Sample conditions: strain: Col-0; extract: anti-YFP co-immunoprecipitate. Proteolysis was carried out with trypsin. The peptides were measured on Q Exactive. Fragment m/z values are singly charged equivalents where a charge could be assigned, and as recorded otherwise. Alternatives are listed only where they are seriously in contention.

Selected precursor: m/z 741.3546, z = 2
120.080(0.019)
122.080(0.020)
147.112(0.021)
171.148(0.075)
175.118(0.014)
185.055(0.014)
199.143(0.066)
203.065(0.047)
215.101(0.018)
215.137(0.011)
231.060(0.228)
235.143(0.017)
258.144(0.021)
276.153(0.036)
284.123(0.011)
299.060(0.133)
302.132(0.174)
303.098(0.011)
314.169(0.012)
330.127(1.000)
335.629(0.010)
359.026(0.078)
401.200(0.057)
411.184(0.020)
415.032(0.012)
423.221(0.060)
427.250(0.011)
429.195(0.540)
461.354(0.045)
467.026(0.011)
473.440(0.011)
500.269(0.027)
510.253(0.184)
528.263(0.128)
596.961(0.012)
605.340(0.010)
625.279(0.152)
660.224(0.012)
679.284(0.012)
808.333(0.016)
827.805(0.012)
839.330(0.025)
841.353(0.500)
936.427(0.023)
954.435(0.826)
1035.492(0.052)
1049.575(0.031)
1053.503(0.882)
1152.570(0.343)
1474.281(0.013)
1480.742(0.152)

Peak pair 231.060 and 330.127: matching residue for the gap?
The gap amounts to 99.067; the matching residue is valine (V) at residue mass 99.068.

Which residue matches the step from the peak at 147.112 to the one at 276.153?
Gap: 129.041 | Match: glutamate (E) | Residue mass: 129.043

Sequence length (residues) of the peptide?
It has 13 residues.

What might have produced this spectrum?
DDVVVLTDDSFEK
Conf.: 0.99
Other candidates: none

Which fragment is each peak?
immonium F 120.080; y1 147.112; internal VV-CO 171.148; internal VV 199.143; a2 203.065; internal DV 215.101; internal LT 215.137; b2 231.060; y2-H2O 258.144; y2 276.153; a3 302.132; internal DVV 314.169; b3 330.127; a4 401.200; b4-H2O 411.184; y3 423.221; b4 429.195; a5 500.269; y4 510.253; b5 528.263; y5 625.279; y7 841.353; y8-H2O 936.427; y8 954.435; y9-H2O 1035.492; y9 1053.503; y10 1152.570

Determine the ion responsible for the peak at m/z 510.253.
m/z 510.253 is due to y4, that is, the last 4 residues (SFEK), charge 1+.

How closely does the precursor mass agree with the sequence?
By calculation the m/z is 741.3539, which means an error of +0.9 ppm.

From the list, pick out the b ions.
b2, b3, b4 and b5.

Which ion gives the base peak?
m/z 330.127 is due to b3, that is, the first 3 residues (DDV), charge 1+.